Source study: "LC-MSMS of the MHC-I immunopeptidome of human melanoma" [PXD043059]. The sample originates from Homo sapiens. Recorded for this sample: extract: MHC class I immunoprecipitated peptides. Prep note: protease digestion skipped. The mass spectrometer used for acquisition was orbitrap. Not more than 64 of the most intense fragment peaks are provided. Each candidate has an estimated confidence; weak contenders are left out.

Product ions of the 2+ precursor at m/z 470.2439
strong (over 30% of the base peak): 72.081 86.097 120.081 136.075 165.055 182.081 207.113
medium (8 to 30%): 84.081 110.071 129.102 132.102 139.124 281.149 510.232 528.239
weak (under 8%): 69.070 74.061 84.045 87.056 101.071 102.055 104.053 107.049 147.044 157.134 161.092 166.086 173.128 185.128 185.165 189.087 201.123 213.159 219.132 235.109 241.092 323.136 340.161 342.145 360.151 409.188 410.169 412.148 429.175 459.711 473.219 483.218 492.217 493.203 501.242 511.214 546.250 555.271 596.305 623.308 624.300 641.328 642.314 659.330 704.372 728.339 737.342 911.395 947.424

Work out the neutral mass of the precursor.
Neutral mass: 938.473 Da; formula: (m/z − 1.00728) × 2.

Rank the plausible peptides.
{"TSNGSVLVY": "very strong, 99%"}

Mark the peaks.
imm V (72.081); a1 (74.061); imm L/I (86.097); imm N (87.056); imm Y (136.075); a2 (161.092); y1 (182.081); internal-VL-CO (185.165); b2 (189.087); internal-VL (213.159); y2 (281.149); b4 (360.151); b5-H2O (429.175); b6-H2O (528.239); b6 (546.250); b7-H2O (641.328); b7-NH3 (642.314); b7 (659.330)

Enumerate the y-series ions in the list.
y1 and y2.

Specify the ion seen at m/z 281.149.
The ion y2 accounts for m/z 281.149: the last 2 residues (VY), charge 1+.

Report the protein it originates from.
WD repeat-containing protein 11 (WDR11, Q9BZH6), residues 492 to 500.

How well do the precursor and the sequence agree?
Expected m/z 470.2427; deviation +2.5 ppm.